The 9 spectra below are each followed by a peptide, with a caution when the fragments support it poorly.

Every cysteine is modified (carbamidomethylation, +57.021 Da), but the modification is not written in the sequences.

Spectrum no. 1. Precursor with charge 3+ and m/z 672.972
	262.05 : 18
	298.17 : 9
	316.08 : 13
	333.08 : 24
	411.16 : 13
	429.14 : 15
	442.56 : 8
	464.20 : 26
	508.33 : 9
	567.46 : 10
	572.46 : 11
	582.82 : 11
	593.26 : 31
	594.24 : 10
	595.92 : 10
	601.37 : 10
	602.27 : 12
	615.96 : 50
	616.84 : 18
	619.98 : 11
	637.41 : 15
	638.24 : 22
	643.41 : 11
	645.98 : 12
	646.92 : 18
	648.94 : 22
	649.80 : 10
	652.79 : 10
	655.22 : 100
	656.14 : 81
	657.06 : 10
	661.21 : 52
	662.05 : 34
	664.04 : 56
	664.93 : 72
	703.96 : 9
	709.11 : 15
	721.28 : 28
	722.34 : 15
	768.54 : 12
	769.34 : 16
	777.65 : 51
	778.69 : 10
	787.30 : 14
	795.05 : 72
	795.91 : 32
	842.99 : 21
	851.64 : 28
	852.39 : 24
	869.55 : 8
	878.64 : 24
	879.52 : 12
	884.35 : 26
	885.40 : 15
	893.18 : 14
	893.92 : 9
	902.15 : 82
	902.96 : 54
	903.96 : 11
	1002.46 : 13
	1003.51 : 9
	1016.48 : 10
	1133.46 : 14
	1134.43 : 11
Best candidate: DVTLN[Deamidated]GSVSQMYQEMASR (probable)
Formula: C82H133N23O32S2; Calculated monoisotopic mass: 2015.8928 Da; Taxon: Chlamydomonas reinhardtii; Neutral mass: 2015.894 Da
Fragment matches: y2 at 262.05 | b3 at 316.08 | y3 at 333.08 | b4-H2O at 411.16 | y4 at 464.20 | y8++ at 508.33 | b11++ at 567.46 | y9++ at 572.46 | y5 at 593.26 | y5 13C at 594.24 | b6 at 601.37 | y10++ at 615.96 | b12++ at 648.94 | b13-H2O++ at 703.96 | y12++ at 709.11 | y6 at 721.28 | y6 13C at 722.34 | b8-H2O at 769.34 | b14++ at 777.65 | b8 at 787.30 | y14++ at 795.05 | y15++ at 851.64 | b16++ at 878.64 | y7 at 884.35 | y7 13C at 885.40 | y16++ at 902.15 | b10 at 1002.46 | b10 13C at 1003.51 | b11 at 1133.46 | b11 13C at 1134.43

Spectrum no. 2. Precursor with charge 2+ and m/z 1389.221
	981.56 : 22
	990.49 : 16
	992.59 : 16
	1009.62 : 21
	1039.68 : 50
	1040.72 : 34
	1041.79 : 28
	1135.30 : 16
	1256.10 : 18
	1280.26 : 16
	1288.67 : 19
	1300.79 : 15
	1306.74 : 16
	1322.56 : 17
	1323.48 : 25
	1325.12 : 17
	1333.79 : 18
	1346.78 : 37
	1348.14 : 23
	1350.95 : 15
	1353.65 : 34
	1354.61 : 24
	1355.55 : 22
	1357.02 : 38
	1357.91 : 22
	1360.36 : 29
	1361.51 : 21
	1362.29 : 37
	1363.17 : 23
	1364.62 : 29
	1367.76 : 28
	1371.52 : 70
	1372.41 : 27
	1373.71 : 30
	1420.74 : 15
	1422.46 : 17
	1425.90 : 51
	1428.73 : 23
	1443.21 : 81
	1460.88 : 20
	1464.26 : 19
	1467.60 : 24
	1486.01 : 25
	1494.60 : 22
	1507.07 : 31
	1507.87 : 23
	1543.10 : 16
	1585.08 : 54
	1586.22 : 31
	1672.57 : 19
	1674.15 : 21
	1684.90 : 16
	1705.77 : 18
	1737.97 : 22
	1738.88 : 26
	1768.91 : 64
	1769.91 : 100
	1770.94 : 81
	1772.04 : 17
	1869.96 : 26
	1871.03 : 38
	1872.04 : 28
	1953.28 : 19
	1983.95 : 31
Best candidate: YPLADYALTPSM[Oxidation]AIVDPQLVLNMPK selected as M+1 (outside chance); or TFLLHTSTPHASEAASSGAPARDVVVR (outside chance)
More than one peptide fits the precursor and some of the fragments.
Neutral mass: 2776.427 Da (M+1 peak)
Fragment matches under the best match: b9-H2O at 990.49 | y9 at 1039.68 | y9 13C at 1040.72 | y14 at 1585.08 | y14 13C at 1586.22 | b16 at 1737.97 | b16 13C at 1738.88 | y16 at 1768.91 | y17 at 1869.96

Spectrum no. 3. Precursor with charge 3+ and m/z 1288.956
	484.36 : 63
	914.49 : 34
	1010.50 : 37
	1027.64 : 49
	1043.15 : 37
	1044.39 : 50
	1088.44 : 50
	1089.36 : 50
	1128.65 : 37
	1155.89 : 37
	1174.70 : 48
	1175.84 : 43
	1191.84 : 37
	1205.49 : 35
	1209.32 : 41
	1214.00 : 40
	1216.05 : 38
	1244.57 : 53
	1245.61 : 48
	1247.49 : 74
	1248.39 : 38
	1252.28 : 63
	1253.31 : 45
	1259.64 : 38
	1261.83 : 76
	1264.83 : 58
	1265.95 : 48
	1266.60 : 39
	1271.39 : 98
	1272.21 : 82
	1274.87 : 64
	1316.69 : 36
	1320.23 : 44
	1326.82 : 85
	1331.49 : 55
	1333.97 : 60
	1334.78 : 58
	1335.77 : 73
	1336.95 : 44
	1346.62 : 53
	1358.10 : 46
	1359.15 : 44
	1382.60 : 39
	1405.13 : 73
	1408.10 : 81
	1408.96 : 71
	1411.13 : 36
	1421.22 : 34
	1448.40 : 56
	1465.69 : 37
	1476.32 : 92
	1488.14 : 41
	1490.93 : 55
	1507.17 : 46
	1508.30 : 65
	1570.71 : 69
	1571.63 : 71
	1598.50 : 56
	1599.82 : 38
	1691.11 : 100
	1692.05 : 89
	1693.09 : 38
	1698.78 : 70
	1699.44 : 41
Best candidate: IISVEEGWPQCGVGSEISAVM[Oxidation]MELAFDELDAPVLR selected as M+1 (uncertain); or IISVEEGWPQCGVGSEISAVMM[Oxidation]ELAFDELDAPVLR selected as M+1 (outside chance)
Localization is not certain.
Taxon: Chlamydomonas reinhardtii; Neutral mass: 3863.846 Da (M+1 peak)
Fragment matches under the best match: y4 at 484.36 | b8 at 914.49 | y9 at 1027.64 | y10 at 1174.70 | y10 13C at 1175.84 | y22++ at 1205.49 | b15 at 1599.82 | b31++ at 1691.11

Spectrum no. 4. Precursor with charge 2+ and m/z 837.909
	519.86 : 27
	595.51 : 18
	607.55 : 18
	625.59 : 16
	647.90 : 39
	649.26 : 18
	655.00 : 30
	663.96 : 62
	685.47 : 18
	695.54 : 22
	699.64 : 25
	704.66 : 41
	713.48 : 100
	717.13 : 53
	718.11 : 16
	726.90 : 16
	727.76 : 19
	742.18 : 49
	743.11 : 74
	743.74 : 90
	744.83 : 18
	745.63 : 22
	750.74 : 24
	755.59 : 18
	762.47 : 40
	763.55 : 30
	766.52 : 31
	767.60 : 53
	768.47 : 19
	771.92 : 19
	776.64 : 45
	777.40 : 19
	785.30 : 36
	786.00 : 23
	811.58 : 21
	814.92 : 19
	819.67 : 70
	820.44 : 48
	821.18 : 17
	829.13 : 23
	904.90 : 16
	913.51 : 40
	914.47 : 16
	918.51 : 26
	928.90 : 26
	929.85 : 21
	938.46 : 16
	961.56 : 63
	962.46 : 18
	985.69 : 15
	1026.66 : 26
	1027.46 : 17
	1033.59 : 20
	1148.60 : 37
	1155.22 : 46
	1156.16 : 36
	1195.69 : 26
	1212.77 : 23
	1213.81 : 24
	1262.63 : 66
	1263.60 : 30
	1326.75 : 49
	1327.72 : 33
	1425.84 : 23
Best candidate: VSLINN[Deamidated]DRPNAMVGSS (probable); or VSLIN[Deamidated]NDRPNAMVGSS (outside chance)
Localization is not certain.
Formula: C68H115N21O26S; Calculated monoisotopic mass: 1673.8043 Da; Taxon: Chlamydomonas reinhardtii; Neutral mass: 1673.803 Da
Fragment matches under the best match: b12++ at 663.96 | b13++ at 713.48 | b14++ at 742.18 | y8 at 762.47 | p-H2O++ at 829.13 | b8 at 913.51 | b8 13C at 914.47 | y9 at 918.51 | y10 at 1033.59 | y11 at 1148.60 | b11 at 1195.69 | y12 at 1262.63 | y12 13C at 1263.60 | b12 at 1326.75 | b12 13C at 1327.72 | b13 at 1425.84

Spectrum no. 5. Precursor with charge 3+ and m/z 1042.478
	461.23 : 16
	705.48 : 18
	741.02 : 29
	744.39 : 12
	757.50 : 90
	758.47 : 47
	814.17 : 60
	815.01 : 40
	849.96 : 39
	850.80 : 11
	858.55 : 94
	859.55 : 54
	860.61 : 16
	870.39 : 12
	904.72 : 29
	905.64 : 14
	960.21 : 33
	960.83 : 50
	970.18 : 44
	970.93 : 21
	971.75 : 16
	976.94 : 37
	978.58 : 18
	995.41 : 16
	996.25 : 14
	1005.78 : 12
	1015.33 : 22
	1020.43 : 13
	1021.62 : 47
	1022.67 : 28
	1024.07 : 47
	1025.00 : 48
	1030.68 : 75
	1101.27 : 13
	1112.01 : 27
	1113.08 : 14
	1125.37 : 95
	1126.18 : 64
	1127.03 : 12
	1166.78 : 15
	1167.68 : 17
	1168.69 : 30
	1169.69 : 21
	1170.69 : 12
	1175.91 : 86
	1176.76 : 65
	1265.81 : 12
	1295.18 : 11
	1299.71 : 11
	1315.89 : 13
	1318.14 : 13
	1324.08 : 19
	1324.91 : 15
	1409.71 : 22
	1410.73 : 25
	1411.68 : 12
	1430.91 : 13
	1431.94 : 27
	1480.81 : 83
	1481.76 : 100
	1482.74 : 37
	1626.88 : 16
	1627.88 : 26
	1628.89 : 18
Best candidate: CTAGAPWYATSDGAAPVM[Oxidation]MFYTPNGGWVK selected as M+3 (uncertain); or CTAGAPWYATSDGAAPVMM[Oxidation]FYTPNGGWVK selected as M+3 (uncertain)
Localization is not certain.
Taxon: Chlamydomonas reinhardtii; Neutral mass: 3124.412 Da (M+3 peak)
Fragment matches under the best match: b5 at 461.23 | b14++ at 705.48 | b15++ at 741.02 | b7 at 744.39 | y7 at 757.50 | y7 13C at 758.47 | y8 at 858.55 | y8 13C at 859.55 | y9 at 1021.62 | y10 at 1168.69 | y10 13C at 1169.69 | y11 at 1299.71 | b14 at 1409.71 | b15 at 1480.81 | y28++ at 1481.76

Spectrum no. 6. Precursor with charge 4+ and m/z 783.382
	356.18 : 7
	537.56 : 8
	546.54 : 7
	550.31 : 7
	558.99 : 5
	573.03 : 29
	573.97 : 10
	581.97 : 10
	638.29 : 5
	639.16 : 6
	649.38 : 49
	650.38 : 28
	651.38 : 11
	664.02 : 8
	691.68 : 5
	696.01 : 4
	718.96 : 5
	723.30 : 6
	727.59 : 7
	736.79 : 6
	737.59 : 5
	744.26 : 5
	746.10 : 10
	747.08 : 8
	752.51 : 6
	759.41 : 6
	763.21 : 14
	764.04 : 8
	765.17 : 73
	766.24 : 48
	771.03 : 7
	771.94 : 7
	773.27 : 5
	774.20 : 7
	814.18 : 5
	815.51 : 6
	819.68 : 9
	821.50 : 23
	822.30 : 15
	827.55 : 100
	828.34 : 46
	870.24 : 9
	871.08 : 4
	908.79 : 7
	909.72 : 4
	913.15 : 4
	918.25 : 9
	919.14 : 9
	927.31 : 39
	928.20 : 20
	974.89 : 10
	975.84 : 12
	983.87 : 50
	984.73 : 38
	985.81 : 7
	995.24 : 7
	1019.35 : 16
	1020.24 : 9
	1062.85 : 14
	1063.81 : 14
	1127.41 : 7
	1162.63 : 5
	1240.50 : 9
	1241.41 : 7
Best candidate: RMDFVPEESAIN[Deamidated]TLSIEVDKDTMDMLK selected as M+2 (uncertain); or RMDFVPEESAINTLSIEVDKDTMDMLK selected as M+3 (uncertain)
A deamidated peptide is hard to tell from a heavier isotope of the unmodified one.
Taxon: Chlamydomonas reinhardtii; Neutral mass: 3129.499 Da (M+2 peak)
Fragment matches under the best match: b4 at 550.31 | b10++ at 581.97 | b11++ at 638.29 | b5 at 649.38 | b12++ at 696.01 | y13++ at 763.21 | y14++ at 819.68 | y22+++ at 827.55 | y15++ at 870.24 | y16++ at 927.31 | y17++ at 983.87 | y18++ at 1019.35 | y19++ at 1062.85 | b10 at 1162.63 | y22++ at 1240.50

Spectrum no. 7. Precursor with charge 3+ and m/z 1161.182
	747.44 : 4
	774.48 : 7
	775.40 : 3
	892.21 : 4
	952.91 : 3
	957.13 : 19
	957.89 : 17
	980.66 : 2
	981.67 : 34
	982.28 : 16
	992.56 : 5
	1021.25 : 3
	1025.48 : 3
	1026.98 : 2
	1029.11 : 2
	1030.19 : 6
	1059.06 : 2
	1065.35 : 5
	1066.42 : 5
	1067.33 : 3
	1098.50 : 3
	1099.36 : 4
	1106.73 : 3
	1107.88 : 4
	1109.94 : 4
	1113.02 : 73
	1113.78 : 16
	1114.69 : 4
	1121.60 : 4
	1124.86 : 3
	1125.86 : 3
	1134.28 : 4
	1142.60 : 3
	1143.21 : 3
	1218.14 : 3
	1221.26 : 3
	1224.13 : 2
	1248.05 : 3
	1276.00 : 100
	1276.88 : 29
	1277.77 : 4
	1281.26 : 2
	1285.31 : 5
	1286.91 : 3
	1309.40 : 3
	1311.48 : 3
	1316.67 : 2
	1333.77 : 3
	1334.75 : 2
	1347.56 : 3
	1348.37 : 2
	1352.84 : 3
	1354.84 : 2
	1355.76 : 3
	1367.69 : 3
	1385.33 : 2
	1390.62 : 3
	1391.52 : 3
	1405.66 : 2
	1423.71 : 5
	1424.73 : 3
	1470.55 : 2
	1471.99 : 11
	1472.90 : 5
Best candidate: LGGSQLMEDGNSYAPVFASSDSFEW[Dioxidation]PTWQSR (outside chance)
Neutral mass: 3480.524 Da
Fragment matches: y6 at 774.48 | y6 13C at 775.40 | y16++ at 981.67 | y7 at 992.56 | y8 at 1121.60 | y22++ at 1276.00 | y10 at 1355.76 | b14 at 1423.71 | b14 13C at 1424.73

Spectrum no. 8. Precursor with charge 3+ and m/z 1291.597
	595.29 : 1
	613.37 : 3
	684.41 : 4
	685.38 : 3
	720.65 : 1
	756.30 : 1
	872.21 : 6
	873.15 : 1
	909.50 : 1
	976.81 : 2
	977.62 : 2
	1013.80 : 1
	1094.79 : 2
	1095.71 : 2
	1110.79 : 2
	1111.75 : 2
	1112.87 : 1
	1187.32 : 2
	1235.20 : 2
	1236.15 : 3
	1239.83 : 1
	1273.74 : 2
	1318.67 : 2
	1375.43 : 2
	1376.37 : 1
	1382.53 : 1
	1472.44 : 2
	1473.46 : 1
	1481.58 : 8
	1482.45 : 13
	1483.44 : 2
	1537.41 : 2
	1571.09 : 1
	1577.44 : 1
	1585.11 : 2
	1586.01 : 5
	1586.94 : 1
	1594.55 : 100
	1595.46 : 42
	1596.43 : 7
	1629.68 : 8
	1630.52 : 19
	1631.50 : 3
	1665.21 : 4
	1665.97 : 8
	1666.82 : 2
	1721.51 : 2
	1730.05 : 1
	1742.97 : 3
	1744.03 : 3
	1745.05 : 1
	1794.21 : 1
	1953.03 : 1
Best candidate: AAAAEQAAPQPDDFDFAEAN[Deamidated]DDVAAEEPAAASAAAAGKPK selected as M+2 (probable)
Formula: C165H248N44O64; Calculated monoisotopic mass: 3869.7504 Da; Taxon: Chlamydomonas reinhardtii; Neutral mass: 3871.769 Da (M+2 peak)
Fragment matches: b7 at 613.37 | b8 at 684.41 | y25++ at 1187.32 | y32++ at 1594.55 | y33++ at 1629.68 | y34++ at 1665.21

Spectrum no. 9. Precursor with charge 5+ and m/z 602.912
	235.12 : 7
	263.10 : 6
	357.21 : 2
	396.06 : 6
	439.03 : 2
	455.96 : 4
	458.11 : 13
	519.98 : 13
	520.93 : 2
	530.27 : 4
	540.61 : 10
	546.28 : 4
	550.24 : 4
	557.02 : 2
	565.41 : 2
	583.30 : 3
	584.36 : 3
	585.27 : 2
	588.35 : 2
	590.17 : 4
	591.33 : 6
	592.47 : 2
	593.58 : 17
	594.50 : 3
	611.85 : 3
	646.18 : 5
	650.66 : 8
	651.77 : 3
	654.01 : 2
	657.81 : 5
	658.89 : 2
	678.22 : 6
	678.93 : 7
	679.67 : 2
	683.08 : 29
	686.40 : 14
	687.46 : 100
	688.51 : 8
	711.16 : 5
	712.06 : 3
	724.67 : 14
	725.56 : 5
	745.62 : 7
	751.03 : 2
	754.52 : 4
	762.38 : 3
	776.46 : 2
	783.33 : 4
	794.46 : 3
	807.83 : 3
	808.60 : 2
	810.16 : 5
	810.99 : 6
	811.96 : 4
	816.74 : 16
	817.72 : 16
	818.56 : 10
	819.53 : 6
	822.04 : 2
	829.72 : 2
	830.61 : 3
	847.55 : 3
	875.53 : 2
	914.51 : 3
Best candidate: YVFFAFPHIAINSEGEM[Oxidation]GALSRPGRPK selected as M+3 (probable)
Formula: C138H207N37O37S; Calculated monoisotopic mass: 3006.5174 Da; Neutral mass: 3009.524 Da (M+3 peak)
Fragment matches: a2 at 235.12 | b2 at 263.10 | y13+++ at 458.11 | y10++ at 519.98 | y11++ at 593.58 | y13++ at 686.40 | y14++ at 751.03 | b13++ at 754.52 | y23+++ at 817.72 | b15++ at 847.55

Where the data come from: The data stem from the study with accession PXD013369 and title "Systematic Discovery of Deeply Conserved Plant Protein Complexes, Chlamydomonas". Biological source: Chlamydomonas reinhardtii. Co-fractionation mass spectrometry (CF-MS) of Chlamydomonas reinhardtii native protein extracts, used to find conserved plant protein complexes. Whole-organism extract of strain UTEX 90 was separated by size exclusion and by ion exchange chromatography. An attempted nuclear extract of the cell-wall-less strain UTEX 2337 was separated by size exclusion. Each fraction was analysed by LC-MS/MS. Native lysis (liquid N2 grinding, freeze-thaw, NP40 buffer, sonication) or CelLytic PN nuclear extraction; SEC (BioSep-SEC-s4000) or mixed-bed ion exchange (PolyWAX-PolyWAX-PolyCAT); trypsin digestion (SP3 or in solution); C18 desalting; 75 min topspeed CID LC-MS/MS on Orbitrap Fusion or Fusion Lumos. Proteins were cut into peptides with trypsin. Fragment masses are of low resolution, good to about 0.5 m/z.